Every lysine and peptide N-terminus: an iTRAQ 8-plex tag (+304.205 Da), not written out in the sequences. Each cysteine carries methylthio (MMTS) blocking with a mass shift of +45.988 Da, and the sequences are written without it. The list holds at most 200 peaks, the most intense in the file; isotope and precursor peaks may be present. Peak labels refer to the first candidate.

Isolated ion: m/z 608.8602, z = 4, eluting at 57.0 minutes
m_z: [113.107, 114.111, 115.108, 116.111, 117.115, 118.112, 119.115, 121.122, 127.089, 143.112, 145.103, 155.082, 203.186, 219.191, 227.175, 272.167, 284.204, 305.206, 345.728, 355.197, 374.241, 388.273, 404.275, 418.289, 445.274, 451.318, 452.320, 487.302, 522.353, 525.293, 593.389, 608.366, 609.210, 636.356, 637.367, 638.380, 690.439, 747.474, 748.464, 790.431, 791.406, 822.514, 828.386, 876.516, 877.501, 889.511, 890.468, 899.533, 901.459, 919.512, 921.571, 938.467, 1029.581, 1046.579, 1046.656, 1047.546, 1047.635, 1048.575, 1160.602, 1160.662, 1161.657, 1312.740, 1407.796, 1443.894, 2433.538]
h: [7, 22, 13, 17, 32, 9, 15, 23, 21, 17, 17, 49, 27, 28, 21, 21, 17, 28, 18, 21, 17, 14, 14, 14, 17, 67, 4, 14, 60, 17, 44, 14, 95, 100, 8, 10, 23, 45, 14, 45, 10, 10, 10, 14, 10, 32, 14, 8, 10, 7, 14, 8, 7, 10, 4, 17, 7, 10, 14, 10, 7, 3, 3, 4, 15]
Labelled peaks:
451.318 y1 +K
522.353 y2 +A
593.389 y3 +A
690.439 y4 +P
345.728 y4^2+
747.474 y5 +G
374.241 y5^2+
876.516 y6 +E
636.356 b3 +TTE
790.431 b5 +PG
889.511 b6 +V
1047.546 b8 +TG
1160.662 b9 +L
1029.581 y8-NH3
155.082 internal PG
227.175 internal LL
355.197 internal PGVT
113.107 reporter
114.111 reporter
115.108 reporter
116.111 reporter
117.115 reporter
118.112 reporter
119.115 reporter
121.122 reporter
452.320 y1 iso1
1161.657 b9 iso1
Proposed sequence: TTEPGVTGLLLAVEGPAAK (confident, 99%)
Modified residues: only the fixed ones | Precursor mass error: -1.3 ppm | Share of listed intensity explained: 56% | Bond coverage: 11 of 18 | Source protein: Protein RRP5 homolog (PDCD11, Q14690) | Taxon: Homo sapiens | Neutral mass: 2431.412 Da | Order not fixed by the main ion series: T1-E3, P4-G5, T7-G8, L10-V13

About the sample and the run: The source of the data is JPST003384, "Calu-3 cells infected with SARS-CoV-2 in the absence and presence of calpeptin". The sample is from Homo sapiens. Conditions of this sample: strain: Calu-3; material: cells. Enzyme used for proteolysis: trypsin. Measurements were performed with TripleTOF 5600 as the instrument.